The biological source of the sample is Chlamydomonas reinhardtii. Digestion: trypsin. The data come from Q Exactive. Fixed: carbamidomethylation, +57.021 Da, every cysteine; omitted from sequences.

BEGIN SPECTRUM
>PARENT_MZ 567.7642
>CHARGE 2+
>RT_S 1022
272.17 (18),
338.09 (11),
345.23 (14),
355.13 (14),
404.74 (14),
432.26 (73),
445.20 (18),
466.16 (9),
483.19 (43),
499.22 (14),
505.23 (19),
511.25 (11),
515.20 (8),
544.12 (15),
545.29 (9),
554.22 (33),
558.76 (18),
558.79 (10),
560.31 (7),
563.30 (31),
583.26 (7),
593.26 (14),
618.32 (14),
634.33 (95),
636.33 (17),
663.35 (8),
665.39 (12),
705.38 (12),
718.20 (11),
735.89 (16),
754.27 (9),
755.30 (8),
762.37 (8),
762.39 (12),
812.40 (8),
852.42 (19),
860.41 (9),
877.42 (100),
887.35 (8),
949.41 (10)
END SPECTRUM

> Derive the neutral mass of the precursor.
The value is 1133.514 Da, the product of (m/z − 1.00728) and 2.

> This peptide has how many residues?
Number of residues: 11.

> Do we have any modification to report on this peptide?
The answer is no.

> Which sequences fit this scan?
EQDGAAMSLGR (prob. 0.99)

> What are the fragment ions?
345.23 y3, 355.13 b3-H2O, 432.26 y4, 483.19 b5-H2O, 545.29 y5-H2O, 554.22 b6-H2O, 558.76 prec-H2O^2, 563.30 y5, 634.33 y6, 705.38 y7, 762.39 y8, 877.42 y9

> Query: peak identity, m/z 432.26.
The ion observed at m/z 432.26 is y4. It represents the last 4 residues (SLGR), charge 1+.

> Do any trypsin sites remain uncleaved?
No missed sites.

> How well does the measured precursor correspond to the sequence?
Using the theoretical m/z of 567.7640, one obtains an error of +0.3 ppm.